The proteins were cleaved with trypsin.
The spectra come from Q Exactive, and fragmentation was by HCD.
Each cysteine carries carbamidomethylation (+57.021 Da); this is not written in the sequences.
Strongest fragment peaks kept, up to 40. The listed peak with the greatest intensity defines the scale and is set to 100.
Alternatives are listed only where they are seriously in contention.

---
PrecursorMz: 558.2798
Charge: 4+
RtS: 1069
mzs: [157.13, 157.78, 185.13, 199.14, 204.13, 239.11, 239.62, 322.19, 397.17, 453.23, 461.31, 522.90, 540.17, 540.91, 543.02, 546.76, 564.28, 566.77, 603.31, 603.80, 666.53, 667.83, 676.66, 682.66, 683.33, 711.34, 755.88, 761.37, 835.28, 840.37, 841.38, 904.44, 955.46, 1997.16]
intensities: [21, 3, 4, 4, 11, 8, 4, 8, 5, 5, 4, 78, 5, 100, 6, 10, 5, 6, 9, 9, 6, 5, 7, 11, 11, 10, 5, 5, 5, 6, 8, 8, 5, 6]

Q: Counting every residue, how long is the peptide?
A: 19 residues.

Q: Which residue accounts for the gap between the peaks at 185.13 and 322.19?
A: Gap of 137.06 observed, consistent with residue mass 137.06 for histidine (H).

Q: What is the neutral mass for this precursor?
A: Using (m/z − 1.00728) × 4, the mass is 2229.090 Da.

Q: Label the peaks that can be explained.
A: 157.13 (a2), 185.13 (b2), 204.13 (y2), 322.19 (b3), 546.76 (y9++), 564.28 (y5), 603.31 (y10++), 667.83 (y11++), 682.66 (y17+++), 711.34 (y12++), 904.44 (y15++)

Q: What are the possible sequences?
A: AIHTKEESEIGRWELCSGK (almost certain, 99%)